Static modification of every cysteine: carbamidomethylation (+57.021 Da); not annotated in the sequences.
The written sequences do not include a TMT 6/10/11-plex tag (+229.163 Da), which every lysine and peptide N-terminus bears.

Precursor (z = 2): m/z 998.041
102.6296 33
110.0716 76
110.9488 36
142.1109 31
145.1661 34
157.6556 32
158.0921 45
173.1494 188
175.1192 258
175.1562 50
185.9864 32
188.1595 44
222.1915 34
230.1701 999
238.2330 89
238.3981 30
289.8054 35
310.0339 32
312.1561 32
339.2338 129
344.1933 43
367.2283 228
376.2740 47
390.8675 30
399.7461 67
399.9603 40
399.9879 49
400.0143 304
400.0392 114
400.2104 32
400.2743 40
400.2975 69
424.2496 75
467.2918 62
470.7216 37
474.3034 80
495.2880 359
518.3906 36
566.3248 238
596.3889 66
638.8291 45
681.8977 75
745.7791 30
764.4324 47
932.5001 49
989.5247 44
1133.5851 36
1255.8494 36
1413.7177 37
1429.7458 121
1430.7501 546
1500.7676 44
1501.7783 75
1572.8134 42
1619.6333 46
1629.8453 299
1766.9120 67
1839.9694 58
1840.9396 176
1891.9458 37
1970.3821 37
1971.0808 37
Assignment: HGAAPTVAETEVELSVR, firm, 99%
Calculated mass: 1994.0636 Da | Cleavages seen: 8 of 16 | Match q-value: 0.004 | Source protein: Aldehyde dehydrogenase family 16 member A1 (Aldh16a1, Q3T1L0) | Position in protein: 613-629 | Measured neutral mass: 1994.067 Da | Stretches of unproven order: P5-T6, V7-E9, T10-E13, L14-V16
Fragment ions: tag ion = 230.1701 | b_3 = 495.2880 | y_1 = 175.1192 | b_4 = 566.3248 | b_1 = 367.2283 | a_1 = 339.2338 | y_13 = 1429.7458 | y_4 = 474.3034 | imm(H) = 110.0716 | y_14 M+1 = 1501.7783 | b_2 = 424.2496 | a_3 = 467.2918 | y_8 = 932.5001 | b_6 = 764.4324 | y_1-NH3 = 158.0921 | y_14 = 1500.7676 | prec-NH3++ = 989.5247 | y_3-NH3 = 344.1933

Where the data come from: Sampled organism(s): Rattus norvegicus. Digestion protease: trypsin. Fragmentation was carried out by HCD, with Q Exactive as the instrument.